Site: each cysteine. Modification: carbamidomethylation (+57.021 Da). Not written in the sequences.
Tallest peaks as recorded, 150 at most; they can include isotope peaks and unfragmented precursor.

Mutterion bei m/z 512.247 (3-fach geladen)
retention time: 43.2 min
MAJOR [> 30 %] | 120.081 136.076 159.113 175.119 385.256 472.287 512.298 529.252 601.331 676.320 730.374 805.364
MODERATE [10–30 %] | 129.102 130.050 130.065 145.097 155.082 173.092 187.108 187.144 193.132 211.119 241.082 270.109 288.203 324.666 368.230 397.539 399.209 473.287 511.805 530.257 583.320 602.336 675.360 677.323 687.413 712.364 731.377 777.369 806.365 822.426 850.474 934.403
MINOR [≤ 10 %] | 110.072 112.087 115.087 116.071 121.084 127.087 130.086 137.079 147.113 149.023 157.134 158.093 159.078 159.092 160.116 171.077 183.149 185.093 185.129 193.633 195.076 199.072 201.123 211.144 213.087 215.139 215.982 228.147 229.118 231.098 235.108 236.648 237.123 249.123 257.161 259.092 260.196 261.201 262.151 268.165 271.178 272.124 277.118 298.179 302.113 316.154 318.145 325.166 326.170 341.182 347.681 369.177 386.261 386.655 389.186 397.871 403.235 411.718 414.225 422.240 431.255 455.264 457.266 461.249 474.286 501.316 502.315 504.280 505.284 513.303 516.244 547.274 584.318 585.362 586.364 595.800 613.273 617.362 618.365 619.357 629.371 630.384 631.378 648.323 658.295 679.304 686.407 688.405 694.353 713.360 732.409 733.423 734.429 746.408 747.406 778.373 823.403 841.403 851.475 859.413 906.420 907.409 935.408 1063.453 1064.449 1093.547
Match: ARWDFEEESPLR
Reliability: near certain
Formula: C68H99N19O22 | Explained intensity: 56% | Bonds covered: 10 of 11 | Protein: Proteasome accessory factor PafA2 (FRAAL2870, Q0RLU0) | Residues: 33-44 | Taxon: Frankia alni | Measured neutral mass: 1533.719 Da | Residues the ladder does not order: A1-R2
What each peak is: imm(R-NH3) (112.087), imm(F) (120.081), imm(F) isotope (121.084), y1-NH3 (158.093), imm(W) (159.092), y1 (175.119), PL-CO internal (183.149), SP internal (185.093), y3++ (193.132), y3++ isotope (193.633), b2-NH3 (211.119), PL internal (211.144), b2 (228.147), EE-CO internal (231.098), y4++ (236.648), EE-H2O internal (241.082), FE-CO internal (249.123), EE internal (259.092), y2-NH3 (271.178), FE internal (277.118), y2 (288.203), SPL internal (298.179), WD internal (302.113), y3-NH3 (368.230), y3 (385.256), y3 isotope (386.261), b3 (414.225), y4-NH3 (455.264), y4 (472.287), y4 isotope (473.287), y4 2nd isotope (474.286), b4 (529.252), b4 isotope (530.257), y5-H2O (583.320), y5-H2O isotope (584.318), y5 (601.331), y5 isotope (602.336), a5 (648.323), b5 (676.320), b5 isotope (677.323), y6-H2O (712.364), y6 (730.374), y6 isotope (731.377), a6 (777.369), a6 isotope (778.373), b6 (805.364), b6 isotope (806.365), y7-H2O (841.403), y7 (859.413), b7 (934.403), b7 isotope (935.408), b8 (1063.453), b8 isotope (1064.449)

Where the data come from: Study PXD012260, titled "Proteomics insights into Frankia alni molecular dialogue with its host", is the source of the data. Source species: Frankia alni ACN14a. Sample conditions: strain: ACN14a. Proteins were proteolysed with trypsin. MS instrument: Q Exactive.